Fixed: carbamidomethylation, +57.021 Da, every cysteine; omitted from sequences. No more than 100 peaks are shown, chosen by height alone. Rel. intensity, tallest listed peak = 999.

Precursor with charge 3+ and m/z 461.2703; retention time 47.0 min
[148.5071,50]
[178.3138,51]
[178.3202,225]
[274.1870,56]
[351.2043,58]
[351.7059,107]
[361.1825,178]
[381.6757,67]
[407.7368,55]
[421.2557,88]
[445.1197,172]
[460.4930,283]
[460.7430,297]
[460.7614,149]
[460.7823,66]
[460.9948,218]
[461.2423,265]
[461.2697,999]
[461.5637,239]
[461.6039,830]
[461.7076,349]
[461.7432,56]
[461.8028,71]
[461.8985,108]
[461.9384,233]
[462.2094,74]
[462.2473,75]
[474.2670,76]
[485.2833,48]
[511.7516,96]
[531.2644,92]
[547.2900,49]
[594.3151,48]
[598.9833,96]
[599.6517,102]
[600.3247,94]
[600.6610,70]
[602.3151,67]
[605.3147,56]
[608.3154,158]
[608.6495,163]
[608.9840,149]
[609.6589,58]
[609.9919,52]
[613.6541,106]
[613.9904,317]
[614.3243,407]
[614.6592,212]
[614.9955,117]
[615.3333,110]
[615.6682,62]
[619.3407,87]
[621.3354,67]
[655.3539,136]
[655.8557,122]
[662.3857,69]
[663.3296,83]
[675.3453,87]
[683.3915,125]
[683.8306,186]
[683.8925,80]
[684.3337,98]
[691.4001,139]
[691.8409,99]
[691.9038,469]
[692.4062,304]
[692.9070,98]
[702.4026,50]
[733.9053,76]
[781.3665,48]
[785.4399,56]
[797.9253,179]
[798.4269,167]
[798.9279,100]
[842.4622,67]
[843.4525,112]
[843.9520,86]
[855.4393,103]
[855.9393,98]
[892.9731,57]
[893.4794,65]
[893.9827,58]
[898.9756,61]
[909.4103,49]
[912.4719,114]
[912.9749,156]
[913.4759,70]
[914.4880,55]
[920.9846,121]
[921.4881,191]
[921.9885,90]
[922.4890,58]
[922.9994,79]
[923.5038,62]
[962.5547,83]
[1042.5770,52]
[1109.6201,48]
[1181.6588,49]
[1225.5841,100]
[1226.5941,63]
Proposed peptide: KGAFNLHGSLLPK
Chance of being right: 0.99
Other contenders: nothing close
Calculated mass: 1380.7878 Da; Precursor error: +0.9 ppm; Stretches of unproven order: G2-A3, N5-H7, L11-K13
Identified fragments:
ion	m/z
z9	962.5547
z10	1109.6201
z12^2+	619.3407
b9	912.4719
c3	274.1870
c4	421.2557
c7	785.4399
c8	842.4622
c10	1042.5770
z11+H	1181.6588
b6-NH3	614.3243
parent^3+	461.2697
parent^2+	691.4001
parent^3+ 13C	461.6039
b6-NH3 13C	615.3333
b9 13C	913.4759
Apparently also in the isolation window: KDSTGICFIGER (3+), giving y3 361.1825, y4 474.2670, b6 602.3151, y5 621.3354, y6 781.3665, b8 909.4103

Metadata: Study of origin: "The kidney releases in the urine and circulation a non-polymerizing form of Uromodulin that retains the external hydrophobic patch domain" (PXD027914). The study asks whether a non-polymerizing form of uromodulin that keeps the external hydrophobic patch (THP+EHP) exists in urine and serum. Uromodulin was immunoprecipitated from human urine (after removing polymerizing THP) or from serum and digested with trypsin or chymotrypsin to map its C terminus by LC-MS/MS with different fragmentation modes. Experimental condition: organism: Homo sapiens; method: Orbitrap Fusion Lumos, trypsin digest, EThcD. The proteins underwent trypsin digestion. Fragmented by EThcD.